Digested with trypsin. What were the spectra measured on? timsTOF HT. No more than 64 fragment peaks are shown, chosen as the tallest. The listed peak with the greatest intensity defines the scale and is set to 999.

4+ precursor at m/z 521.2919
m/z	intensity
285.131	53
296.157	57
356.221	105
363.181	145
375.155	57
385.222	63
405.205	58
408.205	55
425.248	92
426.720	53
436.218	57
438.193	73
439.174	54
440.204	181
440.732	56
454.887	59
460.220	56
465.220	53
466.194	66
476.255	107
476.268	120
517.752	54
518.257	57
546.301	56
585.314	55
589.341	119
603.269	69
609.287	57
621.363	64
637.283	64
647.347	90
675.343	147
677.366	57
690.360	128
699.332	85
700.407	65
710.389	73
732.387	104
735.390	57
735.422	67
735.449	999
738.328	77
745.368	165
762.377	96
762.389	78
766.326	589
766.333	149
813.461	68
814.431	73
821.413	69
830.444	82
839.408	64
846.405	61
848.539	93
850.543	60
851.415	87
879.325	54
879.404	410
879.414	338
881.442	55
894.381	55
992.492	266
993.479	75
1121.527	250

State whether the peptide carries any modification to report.
Negative.

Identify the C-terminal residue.
K = lysine.

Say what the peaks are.
- y6, 735.449
- y7, 848.539
- b3, 438.193
- b5, 637.283
- b6, 766.326
- b7, 879.414
- b7^2, 440.204
- b8, 992.492
- b9, 1121.527
- y5-NH3, 621.363
- b6-NH3^2, 375.155
- a5, 609.287
- a6, 738.328
- a7, 851.415
- int PQHIL, 589.341

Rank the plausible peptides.
YHHQAEILEIIPQHILK, very likely; else YHHQAEIIEIIPQHILK, long shot
Mass alone cannot separate the I and L versions.

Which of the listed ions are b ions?
b3, b5, b6, b7, b8 and b9.

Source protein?
SRPBCC domain-containing protein (D1632_08890, A0A3M7LAE9), residues 56 to 72 (not unique: other genes encoding it, 1).

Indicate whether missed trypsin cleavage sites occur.
None were missed.